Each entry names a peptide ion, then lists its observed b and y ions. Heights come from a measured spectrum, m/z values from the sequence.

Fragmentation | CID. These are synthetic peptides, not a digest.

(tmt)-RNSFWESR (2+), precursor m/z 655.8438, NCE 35
  1136.57 = 26 = b7
  1049.54 = 100 = b6
  925.42 = 24 = y7
  920.49 = 14 = b5
  811.37 = 9 = y6
  734.41 = 5 = b4
  724.34 = 6 = y5
  587.35 = 12 = b3
  577.27 = 62 = y4
  568.79 = 27 = b7++
  525.27 = 27 = b6++
  500.31 = 8 = b2
  463.21 = 2 = y7++
  460.75 = 6 = b5++
  386.27 = 15 = b1
  367.71 = 3 = b4++
  262.15 = 65 = y2

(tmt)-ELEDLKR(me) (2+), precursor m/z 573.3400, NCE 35
  957.55 = 21 = b6
  829.45 = 9 = b5
  787.47 = 25 = y6
  716.37 = 8 = b4
  674.38 = 28 = y5
  601.34 = 65 = b3
  545.34 = 100 = y4
  472.30 = 24 = b2
  430.31 = 6 = y3
  394.24 = 1 = y6++
  359.21 = 2 = b1
  317.23 = 7 = y2
  189.13 = 6 = y1

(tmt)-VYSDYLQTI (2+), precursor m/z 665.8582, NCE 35
  1098.57 = 100 = b7
  970.51 = 45 = b6
  857.42 = 27 = b5
  694.36 = 5 = b4
  637.36 = 73 = y5
  579.33 = 5 = b3
  474.29 = 5 = y4
  361.21 = 14 = y3
  233.15 = 32 = y2

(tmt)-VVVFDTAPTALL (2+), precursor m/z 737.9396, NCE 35
  1230.69 = 18 = b10
  1159.66 = 3 = b9
  1047.57 = 5 = y10
  961.56 = 100 = b7
  948.50 = 5 = y9
  890.52 = 8 = b6
  801.44 = 5 = y8
  789.47 = 5 = b5
  686.41 = 5 = y7
  674.44 = 11 = b4
  585.36 = 8 = y6
  527.38 = 8 = b3
  514.32 = 53 = y5
  428.31 = 3 = b2
  245.19 = 3 = y2

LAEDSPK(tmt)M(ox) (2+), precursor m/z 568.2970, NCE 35
  970.54 = 17 = b7
  951.47 = 8 = y6
  822.42 = 29 = y5
  707.40 = 41 = y4
  620.36 = 100 = y3
  613.28 = 1 = b6
  523.31 = 12 = y2
  516.23 = 32 = b5
  511.75 = 17 = y7++
  485.77 = 41 = b7++
  476.24 = 25 = y6++
  429.20 = 21 = b4
  411.72 = 4 = y5++
  354.20 = 13 = y4++
  314.17 = 12 = b3
  185.13 = 8 = b2
  166.05 = 5 = y1

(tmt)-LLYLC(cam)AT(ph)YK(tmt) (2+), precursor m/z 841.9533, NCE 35
  1340.65 = 5 = y8
  1307.63 = 3 = b8
  1227.57 = 14 = y7
  1064.50 = 14 = y6
  963.55 = 15 = b6
  951.42 = 4 = y5
  892.52 = 17 = b5
  791.39 = 8 = y4
  732.49 = 37 = b4
  720.35 = 5 = y3
  670.83 = 2 = y8++
  619.40 = 31 = b3
  614.29 = 2 = y7++
  539.34 = 100 = y2
  532.76 = 1 = y6++
  456.34 = 30 = b2
  376.28 = 28 = y1
  343.25 = 19 = b1

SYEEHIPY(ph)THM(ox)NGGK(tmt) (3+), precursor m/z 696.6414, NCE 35
  989.50 = 1 = y7
  888.46 = 1 = y6
  856.38 = 1 = b7
  828.31 = 1 = b13++
  799.80 = 3 = b12++
  790.37 = 4 = y11++
  759.33 = 29 = b6
  751.40 = 4 = y5
  742.78 = 5 = b11++
  721.84 = 14 = y10++
  669.26 = 22 = b10++
  665.30 = 100 = y9++
  646.25 = 15 = b5
  616.77 = 9 = y8++
  604.36 = 9 = y4
  600.73 = 2 = b9++
  509.19 = 6 = b4
  495.26 = 2 = y7++
  490.32 = 6 = y3
  444.73 = 2 = y6++
  433.30 = 2 = y2
  380.15 = 2 = b3
  376.28 = 3 = y1
  251.10 = 2 = b2

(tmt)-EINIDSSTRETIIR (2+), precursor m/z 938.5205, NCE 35
  1701.92 = 14 = b13
  1588.84 = 2 = b12
  1517.83 = 4 = y13
  1374.71 = 6 = b10
  1290.70 = 2 = y11
  1245.66 = 6 = b9
  1177.62 = 2 = y10
  1062.59 = 66 = y9
  988.51 = 2 = b7
  975.56 = 2 = y8
  901.48 = 14 = b6
  888.53 = 40 = y7
  851.46 = 20 = b13++
  814.45 = 100 = b5
  794.92 = 6 = b12++
  787.48 = 4 = y6
  759.42 = 50 = y13++
  738.38 = 4 = b11++
  699.42 = 8 = b4
  687.86 = 6 = b10++
  631.38 = 8 = y5
  586.34 = 8 = b3
  531.80 = 4 = y9++
  502.33 = 8 = y4
  472.30 = 6 = b2
  359.21 = 8 = b1

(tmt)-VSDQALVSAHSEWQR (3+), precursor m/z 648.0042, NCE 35
  1212.61 = 3 = y10
  1100.61 = 25 = b9
  1099.53 = 19 = y9
  1029.58 = 9 = b8
  1000.46 = 49 = y8
  942.55 = 24 = b7
  913.43 = 23 = y7
  884.45 = 35 = b14++
  843.48 = 84 = b6
  842.39 = 65 = y6
  820.42 = 4 = b13++
  807.39 = 16 = y14++
  763.87 = 5 = y13++
  730.39 = 100 = b5
  727.38 = 29 = b12++
  706.36 = 45 = y12++
  705.33 = 64 = y5
  662.86 = 17 = b11++
  659.36 = 33 = b4
  619.34 = 71 = b10++
  618.30 = 44 = y4
  606.81 = 25 = y10++
  531.30 = 36 = b3
  500.73 = 28 = y8++
  489.26 = 41 = y3
  457.22 = 5 = y7++
  421.70 = 48 = y6++
  416.27 = 9 = b2
  353.17 = 3 = y5++
  329.24 = 4 = b1
  309.65 = 3 = y4++
  303.18 = 5 = y2

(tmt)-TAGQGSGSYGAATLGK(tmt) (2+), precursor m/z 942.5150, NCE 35
  1553.81 = 34 = y15
  1508.75 = 24 = b15
  1482.78 = 46 = y14
  1451.73 = 37 = b14
  1425.75 = 11 = y13
  1338.65 = 45 = b13
  1297.69 = 79 = y12
  1240.67 = 29 = y11
  1237.60 = 56 = b12
  1166.56 = 60 = b11
  1153.64 = 51 = y10
  1096.62 = 42 = y9
  1095.53 = 44 = b10
  1038.51 = 47 = b9
  1009.59 = 53 = y8
  875.44 = 53 = b8
  846.52 = 100 = y7
  789.50 = 33 = y6
  788.41 = 29 = b7
  777.41 = 3 = y15++
  741.89 = 2 = y14++
  731.39 = 36 = b6
  718.47 = 75 = y5
  713.38 = 8 = y13++
  649.35 = 2 = y12++
  647.43 = 73 = y4
  644.36 = 35 = b5
  587.34 = 59 = b4
  577.32 = 1 = y10++
  546.38 = 52 = y3
  459.28 = 25 = b3
  433.30 = 89 = y2
  402.26 = 30 = b2
  376.28 = 32 = y1
  331.22 = 21 = b1

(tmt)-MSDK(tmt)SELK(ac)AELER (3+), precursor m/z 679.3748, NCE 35
  1249.69 = 1 = b7
  1136.60 = 1 = b6
  1116.59 = 3 = y9
  1029.56 = 3 = y8
  931.50 = 47 = b12++
  900.51 = 13 = y7
  866.98 = 19 = b11++
  838.46 = 22 = y12++
  810.44 = 68 = b10++
  794.94 = 7 = y11++
  787.43 = 8 = y6
  745.92 = 26 = b9++
  737.43 = 100 = y10++
  710.40 = 37 = b8++
  625.35 = 16 = b7++
  617.33 = 11 = y5
  568.80 = 36 = b6++
  563.27 = 47 = b3
  546.29 = 5 = y4
  504.28 = 5 = b5++
  460.77 = 6 = b4++
  448.24 = 3 = b2
  417.25 = 14 = y3
  361.21 = 4 = b1

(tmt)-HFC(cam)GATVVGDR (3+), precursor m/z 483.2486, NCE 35
  1002.50 = 2 = b7
  934.44 = 1 = y9
  903.43 = 4 = b6
  802.39 = 13 = b5
  774.41 = 21 = y8
  731.35 = 4 = b4
  717.39 = 7 = y7
  674.33 = 4 = b3
  646.35 = 50 = y6
  637.31 = 13 = b10++
  579.80 = 5 = b9++
  551.29 = 22 = b8++
  545.30 = 45 = y5
  541.26 = 12 = y10++
  514.30 = 13 = b2
  501.76 = 27 = b7++
  467.72 = 28 = y9++
  452.22 = 61 = b6++
  446.24 = 100 = y4
  401.70 = 72 = b5++
  387.71 = 21 = y8++
  367.23 = 29 = b1
  366.18 = 53 = b4++
  359.20 = 1 = y7++
  347.17 = 42 = y3
  337.67 = 32 = b3++
  323.68 = 26 = y6++
  290.15 = 3 = y2
  273.16 = 3 = y5++
  257.65 = 2 = b2++
  175.12 = 10 = y1

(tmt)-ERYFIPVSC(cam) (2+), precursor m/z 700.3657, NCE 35
  1221.68 = 6 = b8
  1134.65 = 29 = b7
  1041.52 = 10 = y8
  1035.58 = 2 = b6
  938.53 = 100 = b5
  885.42 = 2 = y7
  825.45 = 13 = b4
  678.38 = 66 = b3
  611.35 = 52 = b8++
  575.29 = 11 = y5
  567.83 = 81 = b7++
  521.26 = 3 = y8++
  518.29 = 55 = b6++
  515.31 = 9 = b2
  469.77 = 22 = b5++
  462.20 = 41 = y4
  413.23 = 4 = b4++
  359.21 = 4 = b1
  266.08 = 33 = y2